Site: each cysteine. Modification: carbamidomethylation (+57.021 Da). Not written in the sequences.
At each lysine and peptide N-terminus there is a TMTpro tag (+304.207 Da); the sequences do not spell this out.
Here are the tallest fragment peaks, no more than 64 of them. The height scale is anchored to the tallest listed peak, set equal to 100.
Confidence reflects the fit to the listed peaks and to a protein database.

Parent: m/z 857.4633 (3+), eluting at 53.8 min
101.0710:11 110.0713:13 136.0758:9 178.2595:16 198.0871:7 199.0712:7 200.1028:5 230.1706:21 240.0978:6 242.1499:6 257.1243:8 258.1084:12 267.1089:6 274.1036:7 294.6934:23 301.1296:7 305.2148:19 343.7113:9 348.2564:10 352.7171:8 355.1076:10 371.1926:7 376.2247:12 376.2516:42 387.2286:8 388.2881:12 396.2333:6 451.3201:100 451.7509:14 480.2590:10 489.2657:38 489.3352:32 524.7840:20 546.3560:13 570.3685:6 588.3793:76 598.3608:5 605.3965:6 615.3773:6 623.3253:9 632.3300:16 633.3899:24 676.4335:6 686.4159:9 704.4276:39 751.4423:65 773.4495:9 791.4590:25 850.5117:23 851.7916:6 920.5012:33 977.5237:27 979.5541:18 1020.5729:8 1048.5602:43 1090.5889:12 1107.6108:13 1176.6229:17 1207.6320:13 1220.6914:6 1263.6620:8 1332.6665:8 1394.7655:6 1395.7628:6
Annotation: 451.3201 -> y(1) | 588.3793 -> y(2) | 751.4423 -> y(3) | 1048.5602 -> b(9) | 376.2516 -> b(1) | 704.4276 -> b(5) | 920.5012 -> b(7) | 489.3352 -> b(2) | 977.5237 -> b(8) | 791.4590 -> b(6) | 633.3899 -> b(4) | 294.6934 -> y(2)^2+ | 850.5117 -> y(4) | 305.2148 -> whole tag | 979.5541 -> y(5) | 1176.6229 -> b(10) | 546.3560 -> b(3) | 1107.6108 -> y(6) | 110.0713 -> immonium H | 258.1084 -> internal QE | 376.2247 -> y(3)^2+ | 1090.5889 -> y(6)-NH3 | 101.0710 -> immonium Q | 348.2564 -> a(1) | 773.4495 -> b(6)-H2O | 136.0758 -> immonium Y | 686.4159 -> b(5)-H2O | 1263.6620 -> b(11) | 1332.6665 -> b(12)-H2O | 257.1243 -> internal GAQ | 301.1296 -> internal YH | 371.1926 -> internal LQE | 274.1036 -> internal SEG | 1220.6914 -> y(7) | 240.0978 -> internal QE-H2O | 676.4335 -> a(5) | 1395.7628 -> y(9) isotope | 1394.7655 -> y(9) | 605.3965 -> a(4) | 615.3773 -> b(4)-H2O | 242.1499 -> internal LQ | 851.7916 -> p-NH3^3+ | 570.3685 -> y(2)-H2O | 200.1028 -> internal AQ
Best match: AIGSASEGAQSSLQEVYHK
Match confidence: near certain
Modifications: only the fixed ones
Formula: C99[13C]14H182N26[15N]4O37
Calculated monoisotopic mass: 2569.3633 Da
Explained intensity: 77%
Stretches of unproven order: none

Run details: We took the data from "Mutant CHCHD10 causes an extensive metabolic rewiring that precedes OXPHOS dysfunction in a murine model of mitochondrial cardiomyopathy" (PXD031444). Sample source (organism): Mus musculus. Sample conditions: material: heart. Digestion was done with trypsin. Tandem mass spectra were obtained on Orbitrap Fusion Lumos by means of HCD fragmentation.